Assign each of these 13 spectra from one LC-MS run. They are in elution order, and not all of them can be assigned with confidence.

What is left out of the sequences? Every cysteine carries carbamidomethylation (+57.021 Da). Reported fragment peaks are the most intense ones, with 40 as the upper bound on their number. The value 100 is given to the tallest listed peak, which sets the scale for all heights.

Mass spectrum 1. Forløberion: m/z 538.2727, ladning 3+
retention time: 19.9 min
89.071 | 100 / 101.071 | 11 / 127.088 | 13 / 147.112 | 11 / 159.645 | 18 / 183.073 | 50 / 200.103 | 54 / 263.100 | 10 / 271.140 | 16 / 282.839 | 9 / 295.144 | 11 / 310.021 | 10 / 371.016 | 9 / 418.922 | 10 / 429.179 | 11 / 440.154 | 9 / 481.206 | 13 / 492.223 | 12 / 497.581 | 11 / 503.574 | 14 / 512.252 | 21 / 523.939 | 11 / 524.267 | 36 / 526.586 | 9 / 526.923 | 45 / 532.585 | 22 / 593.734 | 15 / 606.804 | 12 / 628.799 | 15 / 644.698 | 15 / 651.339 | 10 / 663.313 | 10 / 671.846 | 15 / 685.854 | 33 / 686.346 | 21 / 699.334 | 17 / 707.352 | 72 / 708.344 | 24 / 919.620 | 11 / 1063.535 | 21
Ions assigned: none
Best match: unknown
Precursor neutral mass: 1611.796 Da

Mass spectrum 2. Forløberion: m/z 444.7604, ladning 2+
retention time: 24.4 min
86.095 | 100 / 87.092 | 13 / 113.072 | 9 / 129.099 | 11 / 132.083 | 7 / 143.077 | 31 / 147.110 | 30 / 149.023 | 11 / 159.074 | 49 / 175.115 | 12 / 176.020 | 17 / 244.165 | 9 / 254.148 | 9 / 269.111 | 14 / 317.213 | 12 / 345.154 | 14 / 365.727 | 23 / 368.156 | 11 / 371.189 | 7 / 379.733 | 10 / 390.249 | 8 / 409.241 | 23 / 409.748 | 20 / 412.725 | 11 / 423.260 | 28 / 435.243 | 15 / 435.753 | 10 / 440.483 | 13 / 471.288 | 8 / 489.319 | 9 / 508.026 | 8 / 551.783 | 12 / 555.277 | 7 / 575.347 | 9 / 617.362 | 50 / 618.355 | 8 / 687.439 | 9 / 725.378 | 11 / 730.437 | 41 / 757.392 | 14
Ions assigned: immonium L/I = 86.095; y1 = 147.110; b2 = 159.074; a3 = 244.165; b3-18 = 254.148; y3 = 317.213; y6^2+ = 365.727; y7^2+ = 409.241; prec-18^2+ = 435.753; y4-17 = 471.288; b5-17 = 555.277; y5 = 617.362; b7-17 = 725.378; y6 = 730.437
Best match: ASIEK[Carbamyl]GIK
Assignment confidence: 90%
Modifications: carbamylation on K5 | Formula: C38H69N11O13 | Theoretical neutral mass: 887.5076 Da | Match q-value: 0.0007 | Source protein: Malate dehydrogenase (L484_018688, W9S9W9) | Precursor neutral mass: 887.506 Da

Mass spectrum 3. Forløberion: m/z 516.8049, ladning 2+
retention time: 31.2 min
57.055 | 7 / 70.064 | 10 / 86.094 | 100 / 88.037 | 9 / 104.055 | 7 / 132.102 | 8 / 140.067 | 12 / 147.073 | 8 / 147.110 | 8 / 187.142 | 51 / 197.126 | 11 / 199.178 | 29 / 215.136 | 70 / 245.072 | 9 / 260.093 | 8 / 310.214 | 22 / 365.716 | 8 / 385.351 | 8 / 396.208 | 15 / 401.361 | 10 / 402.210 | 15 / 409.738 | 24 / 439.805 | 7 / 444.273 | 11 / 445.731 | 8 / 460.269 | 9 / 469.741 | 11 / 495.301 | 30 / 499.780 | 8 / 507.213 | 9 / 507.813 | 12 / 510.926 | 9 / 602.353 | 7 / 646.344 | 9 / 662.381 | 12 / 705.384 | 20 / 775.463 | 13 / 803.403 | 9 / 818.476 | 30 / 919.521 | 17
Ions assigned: immonium L/I = 86.094; y1 = 147.110; a2 = 187.142; b2-18 = 197.126; b2 = 215.136; b3-18 = 310.214; y7^2+ = 409.738; y8^2+ = 460.269; y6 = 705.384; y7 = 818.476; y8 = 919.521
Best match: ITLSSK[Carbamyl]NVK
Assignment confidence: 50%
Close rivals: ITLSSKNVK[Carbamyl] (35%)
Same sequence; the site is what is uncertain.
Source protein: 40S ribosomal protein S20-2 (L484_014113, W9RZK8) | Precursor neutral mass: 1031.595 Da

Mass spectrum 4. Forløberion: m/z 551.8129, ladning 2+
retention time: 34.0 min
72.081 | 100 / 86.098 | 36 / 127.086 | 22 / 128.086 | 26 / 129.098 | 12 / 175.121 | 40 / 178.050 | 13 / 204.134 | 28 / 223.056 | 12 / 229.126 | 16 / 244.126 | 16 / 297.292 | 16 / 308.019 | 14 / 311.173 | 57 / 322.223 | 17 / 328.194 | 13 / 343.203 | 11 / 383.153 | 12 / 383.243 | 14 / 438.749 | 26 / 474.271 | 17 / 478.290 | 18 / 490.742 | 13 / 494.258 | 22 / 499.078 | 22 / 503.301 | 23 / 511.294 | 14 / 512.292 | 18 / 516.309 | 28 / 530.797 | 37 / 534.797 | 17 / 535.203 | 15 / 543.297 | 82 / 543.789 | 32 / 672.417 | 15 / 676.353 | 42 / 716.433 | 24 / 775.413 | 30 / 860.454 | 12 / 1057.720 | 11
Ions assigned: none
Best match: no confident match
Precursor neutral mass: 1101.611 Da

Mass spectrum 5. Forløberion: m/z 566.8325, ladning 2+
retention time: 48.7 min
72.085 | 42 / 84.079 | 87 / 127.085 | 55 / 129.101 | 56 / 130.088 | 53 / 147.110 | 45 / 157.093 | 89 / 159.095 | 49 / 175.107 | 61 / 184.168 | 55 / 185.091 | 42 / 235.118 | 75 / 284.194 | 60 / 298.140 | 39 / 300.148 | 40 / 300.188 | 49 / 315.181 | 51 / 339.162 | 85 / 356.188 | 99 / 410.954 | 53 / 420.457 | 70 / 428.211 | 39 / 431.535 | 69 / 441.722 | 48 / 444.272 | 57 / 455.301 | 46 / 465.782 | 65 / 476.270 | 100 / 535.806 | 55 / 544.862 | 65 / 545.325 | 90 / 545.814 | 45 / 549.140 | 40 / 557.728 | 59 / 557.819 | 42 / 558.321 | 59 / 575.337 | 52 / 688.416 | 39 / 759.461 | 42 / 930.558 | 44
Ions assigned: none
Best match: no reliable match
Precursor neutral mass: 1131.650 Da

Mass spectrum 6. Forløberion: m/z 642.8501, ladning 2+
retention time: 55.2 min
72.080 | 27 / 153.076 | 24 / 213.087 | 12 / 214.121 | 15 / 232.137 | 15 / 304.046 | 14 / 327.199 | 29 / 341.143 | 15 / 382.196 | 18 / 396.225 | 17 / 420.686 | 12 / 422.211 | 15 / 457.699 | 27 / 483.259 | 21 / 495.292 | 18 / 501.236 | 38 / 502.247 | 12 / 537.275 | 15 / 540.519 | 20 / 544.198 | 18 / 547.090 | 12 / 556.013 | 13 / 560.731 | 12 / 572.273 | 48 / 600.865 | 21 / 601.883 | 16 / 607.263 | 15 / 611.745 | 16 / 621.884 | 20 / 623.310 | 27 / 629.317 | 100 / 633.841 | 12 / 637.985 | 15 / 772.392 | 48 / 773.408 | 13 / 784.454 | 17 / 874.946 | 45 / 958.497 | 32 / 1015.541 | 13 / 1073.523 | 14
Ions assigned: immonium V = 72.080; y2 = 232.137; b4 = 327.199; internal-AGPD = 341.143; b5-18 = 396.225; b6-18 = 495.292; y5 = 501.236; y6 = 572.273; prec-18^2+ = 633.841; y8 = 772.392; b9 = 784.454; y10 = 958.497
Best match: IGGVSVSLAGPDGR
Assignment confidence: 40%
Precursor neutral mass: 1283.686 Da

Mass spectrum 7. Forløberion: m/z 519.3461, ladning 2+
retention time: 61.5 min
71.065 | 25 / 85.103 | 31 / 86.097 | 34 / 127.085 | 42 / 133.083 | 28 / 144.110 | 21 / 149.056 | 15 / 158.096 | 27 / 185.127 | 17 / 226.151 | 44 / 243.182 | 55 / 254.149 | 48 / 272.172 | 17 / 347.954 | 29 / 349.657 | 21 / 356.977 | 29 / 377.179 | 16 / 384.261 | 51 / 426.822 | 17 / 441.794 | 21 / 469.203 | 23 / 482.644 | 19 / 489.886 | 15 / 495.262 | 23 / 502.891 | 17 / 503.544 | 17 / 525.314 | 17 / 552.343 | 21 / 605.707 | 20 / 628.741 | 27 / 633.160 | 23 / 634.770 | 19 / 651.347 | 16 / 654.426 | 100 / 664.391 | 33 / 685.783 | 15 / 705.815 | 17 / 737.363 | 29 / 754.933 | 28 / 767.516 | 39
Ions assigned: none
Best match: unassigned
Precursor neutral mass: 1036.678 Da

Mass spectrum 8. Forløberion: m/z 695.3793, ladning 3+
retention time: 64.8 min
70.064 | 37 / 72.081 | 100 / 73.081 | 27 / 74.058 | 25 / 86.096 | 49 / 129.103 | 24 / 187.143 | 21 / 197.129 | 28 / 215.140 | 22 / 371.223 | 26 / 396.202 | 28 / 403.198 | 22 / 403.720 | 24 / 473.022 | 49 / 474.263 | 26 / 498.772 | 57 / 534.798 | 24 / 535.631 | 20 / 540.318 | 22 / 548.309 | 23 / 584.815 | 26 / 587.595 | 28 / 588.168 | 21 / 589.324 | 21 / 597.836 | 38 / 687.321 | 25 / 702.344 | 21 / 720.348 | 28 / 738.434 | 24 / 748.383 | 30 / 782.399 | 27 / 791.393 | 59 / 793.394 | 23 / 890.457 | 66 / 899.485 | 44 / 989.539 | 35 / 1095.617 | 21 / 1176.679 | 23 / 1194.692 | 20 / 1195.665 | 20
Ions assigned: immonium P = 70.064; immonium V = 72.081; immonium L/I = 86.096; y1-18 = 129.103; a2 = 187.143; b2-18 = 197.129; b2 = 215.140; y7^2+ = 396.202; y11-17^2+ = 584.815; y6-18 = 702.344; y6 = 720.348; y7 = 791.393; y8 = 890.457; b9 = 899.485; y9 = 989.539; b11 = 1095.617; b12-18 = 1176.679; b12 = 1194.692
Best match: ITVITQGADPVVVAEDGK[Carbamyl]TK
Assignment confidence: 35%
Precursor neutral mass: 2083.116 Da

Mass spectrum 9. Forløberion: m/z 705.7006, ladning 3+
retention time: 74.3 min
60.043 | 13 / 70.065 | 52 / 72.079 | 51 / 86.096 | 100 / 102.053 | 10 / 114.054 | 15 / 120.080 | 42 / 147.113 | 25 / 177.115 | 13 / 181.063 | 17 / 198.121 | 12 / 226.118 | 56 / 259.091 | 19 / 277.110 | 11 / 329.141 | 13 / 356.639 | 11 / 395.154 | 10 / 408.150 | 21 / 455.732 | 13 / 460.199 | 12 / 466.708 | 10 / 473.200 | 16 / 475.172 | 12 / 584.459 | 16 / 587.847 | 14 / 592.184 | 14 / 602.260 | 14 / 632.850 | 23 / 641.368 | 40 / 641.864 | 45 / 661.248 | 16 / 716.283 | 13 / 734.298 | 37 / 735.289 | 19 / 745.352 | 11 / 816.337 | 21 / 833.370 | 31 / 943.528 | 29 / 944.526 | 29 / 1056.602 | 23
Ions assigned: none
Best match: none found
Precursor neutral mass: 2114.080 Da

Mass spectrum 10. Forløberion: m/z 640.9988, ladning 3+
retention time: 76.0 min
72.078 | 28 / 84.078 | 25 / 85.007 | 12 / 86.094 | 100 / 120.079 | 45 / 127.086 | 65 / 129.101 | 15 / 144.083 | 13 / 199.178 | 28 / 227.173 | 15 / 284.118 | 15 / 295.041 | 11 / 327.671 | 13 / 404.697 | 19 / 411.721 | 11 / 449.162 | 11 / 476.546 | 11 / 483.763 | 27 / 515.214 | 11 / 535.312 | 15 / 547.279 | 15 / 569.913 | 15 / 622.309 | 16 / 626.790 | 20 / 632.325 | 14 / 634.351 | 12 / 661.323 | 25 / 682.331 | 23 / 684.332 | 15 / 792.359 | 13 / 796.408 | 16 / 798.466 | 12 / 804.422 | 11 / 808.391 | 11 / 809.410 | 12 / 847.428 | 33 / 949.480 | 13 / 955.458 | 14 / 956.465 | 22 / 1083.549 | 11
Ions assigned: immonium V = 72.078; immonium L/I = 86.094; immonium F = 120.079; y1-18 = 129.101; y7^2+ = 404.697; b8^2+ = 483.763; y5 = 547.279; b10-17^2+ = 622.309; y6 = 661.323; b6 = 682.331; y7 = 808.391; b8-17 = 949.480; y8 = 955.458
Best match: SNHPFVIK[Carbamyl]FFNSQNAK
Assignment confidence: 35%
Precursor neutral mass: 1919.975 Da

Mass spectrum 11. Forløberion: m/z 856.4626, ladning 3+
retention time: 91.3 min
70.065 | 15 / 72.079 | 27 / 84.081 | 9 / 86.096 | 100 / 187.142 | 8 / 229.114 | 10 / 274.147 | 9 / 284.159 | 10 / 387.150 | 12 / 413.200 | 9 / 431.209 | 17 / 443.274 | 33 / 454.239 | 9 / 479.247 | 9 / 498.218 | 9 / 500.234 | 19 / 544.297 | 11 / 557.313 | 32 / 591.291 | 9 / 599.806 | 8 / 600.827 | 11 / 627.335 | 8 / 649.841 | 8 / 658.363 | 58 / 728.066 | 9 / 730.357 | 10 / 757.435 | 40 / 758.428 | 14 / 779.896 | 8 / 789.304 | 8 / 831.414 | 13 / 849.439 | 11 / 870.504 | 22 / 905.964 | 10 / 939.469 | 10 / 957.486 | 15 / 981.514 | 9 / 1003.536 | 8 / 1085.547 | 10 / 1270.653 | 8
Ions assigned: immonium P = 70.065; immonium V = 72.079; immonium L/I = 86.096; a2 = 187.142; b3-18 = 284.159; internal-VGDD = 387.150; b4-18 = 413.200; b4 = 431.209; y3 = 443.274; b5 = 544.297; y4 = 557.313; y11-17^2+ = 627.335; y5 = 658.363; b7 = 730.357; y6 = 757.435; y7 = 870.504; b9-18 = 939.469; b9 = 957.486; y18-18^2+ = 1003.536; b10 = 1085.547; y11 = 1270.653
Best match: LTSEIGEQVQIVGDDLLVTNPK[Carbamyl]R
Assignment confidence: 90%
Modifications: carbamylation on K22 | Formula: C110H187N31O39 | Theoretical neutral mass: 2566.3602 Da | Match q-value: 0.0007 | Source protein: phosphopyruvate hydratase (L484_003561, W9RDF9) | Precursor neutral mass: 2566.366 Da

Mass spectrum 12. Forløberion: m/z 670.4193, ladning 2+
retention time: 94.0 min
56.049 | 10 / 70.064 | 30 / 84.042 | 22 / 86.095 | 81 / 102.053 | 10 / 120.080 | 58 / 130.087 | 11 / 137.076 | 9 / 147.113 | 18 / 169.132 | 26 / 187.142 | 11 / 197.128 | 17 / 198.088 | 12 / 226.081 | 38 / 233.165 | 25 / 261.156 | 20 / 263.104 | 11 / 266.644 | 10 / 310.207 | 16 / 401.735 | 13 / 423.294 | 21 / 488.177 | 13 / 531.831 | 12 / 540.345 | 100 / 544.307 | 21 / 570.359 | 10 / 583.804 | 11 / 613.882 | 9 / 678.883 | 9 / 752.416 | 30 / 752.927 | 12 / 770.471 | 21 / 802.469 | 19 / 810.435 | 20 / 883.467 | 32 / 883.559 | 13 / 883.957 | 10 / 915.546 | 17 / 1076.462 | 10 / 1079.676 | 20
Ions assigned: immonium P = 70.064; immonium L/I = 86.095; immonium F = 120.080; y1-17 = 130.087; y1 = 147.113; internal-PV-28 = 169.132; internal-PV = 197.128; a2 = 233.165; b2 = 261.156; internal-PVIL = 423.294; y9-17^2+ = 531.831; y9^2+ = 540.345; y4 = 544.307; b5 = 570.359; y10^2+ = 613.882; y6 = 770.471; y7 = 883.559; y9 = 1079.676
Best match: LFPVILLPK[Carbamyl]EK
Assignment confidence: 85%
Modifications: carbamylation on K9 | Formula: C66H110N14O15 | Theoretical neutral mass: 1338.8275 Da | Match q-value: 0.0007 | Source protein: Adenosine kinase (L484_013051, W9SI26) | Precursor neutral mass: 1338.824 Da

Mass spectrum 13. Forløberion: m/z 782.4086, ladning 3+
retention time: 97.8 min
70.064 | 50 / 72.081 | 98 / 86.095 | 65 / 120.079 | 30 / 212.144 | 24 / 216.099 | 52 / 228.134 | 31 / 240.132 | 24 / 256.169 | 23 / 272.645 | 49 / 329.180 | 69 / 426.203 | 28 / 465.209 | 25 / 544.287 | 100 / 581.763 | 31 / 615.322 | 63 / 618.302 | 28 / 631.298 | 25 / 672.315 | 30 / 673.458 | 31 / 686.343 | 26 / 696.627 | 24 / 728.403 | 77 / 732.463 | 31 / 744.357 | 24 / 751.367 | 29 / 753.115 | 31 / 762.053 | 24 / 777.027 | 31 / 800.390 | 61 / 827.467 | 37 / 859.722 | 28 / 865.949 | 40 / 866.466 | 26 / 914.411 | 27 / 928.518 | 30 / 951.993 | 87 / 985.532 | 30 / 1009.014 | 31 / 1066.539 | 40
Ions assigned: immonium P = 70.064; immonium V = 72.081; immonium L/I = 86.095; b2 = 216.099; internal-NL = 228.134; y5^2+ = 272.645; b3 = 329.180; b4-17 = 426.203; y5 = 544.287; y6 = 615.322; y7 = 728.403; y8 = 827.467; y9 = 928.518; y19^2+ = 951.993; y10 = 985.532; y20^2+ = 1009.014
Best match: TNLNPSEVGDIVVGTVLAPGSQR with a sodium ion in place of a proton (+21.982 Da) (unlocalised)
Assignment confidence: 40%
Precursor neutral mass: 2344.204 Da

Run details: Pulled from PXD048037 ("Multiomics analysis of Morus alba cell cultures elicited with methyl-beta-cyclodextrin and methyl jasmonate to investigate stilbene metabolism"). The analysed material came from Morus alba. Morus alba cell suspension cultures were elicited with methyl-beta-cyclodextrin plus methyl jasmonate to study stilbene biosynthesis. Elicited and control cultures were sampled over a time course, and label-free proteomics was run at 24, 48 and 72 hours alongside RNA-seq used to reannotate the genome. Recorded for this sample: material: suspension culture cells; extract: total protein, phenol extraction, tryptic digest. Protease: trypsin. Instrument: 6550 iFunnel Q-TOF LC/MS, CID.